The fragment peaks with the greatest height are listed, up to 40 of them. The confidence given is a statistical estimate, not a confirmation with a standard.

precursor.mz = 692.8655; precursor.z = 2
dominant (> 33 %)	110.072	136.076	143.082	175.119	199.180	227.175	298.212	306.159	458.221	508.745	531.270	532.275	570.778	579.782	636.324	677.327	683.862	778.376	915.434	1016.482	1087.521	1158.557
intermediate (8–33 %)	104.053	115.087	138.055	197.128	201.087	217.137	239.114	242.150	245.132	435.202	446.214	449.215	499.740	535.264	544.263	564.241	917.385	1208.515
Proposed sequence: LLAATHTLEEMR
Certainty: very strong
Not ruled out: none close
Mods: none
Chemical formula: C59H101N17O19S
Theoretical neutral mass: 1383.7180 Da
Matched intensity: 81%
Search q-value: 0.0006
Observed mass: 1383.716 Da
Specificity: one end was not made by the enzyme
Peak identities: 104.053 = Imm-M | 110.072 = Imm-H | 115.087 = int AA-CO | 143.082 = int AA | 175.119 = y1 | 199.180 = a2 | 227.175 = b2 | 239.114 = int TH | 298.212 = b3 | 306.159 = y2 | 435.202 = y3 | 449.215 = y7-H2O^2 | 458.221 = y7^2 | 499.740 = y8-H2O^2 | 508.745 = y8^2 | 535.264 = y9-H2O^2 | 544.263 = y9^2 | 564.241 = y4 | 570.778 = y10-H2O^2 | 579.782 = y10^2 | 636.324 = y11^2 | 677.327 = y5 | 683.862 = p-H2O^2 | 778.376 = y6 | 915.434 = y7 | 1016.482 = y8 | 1087.521 = y9 | 1158.557 = y10

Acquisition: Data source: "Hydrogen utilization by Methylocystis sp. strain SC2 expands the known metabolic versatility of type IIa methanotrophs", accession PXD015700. The sample is from Methylocystis hydrogenophila. Digestion of the proteins employed trypsin. Instrument: Q Exactive.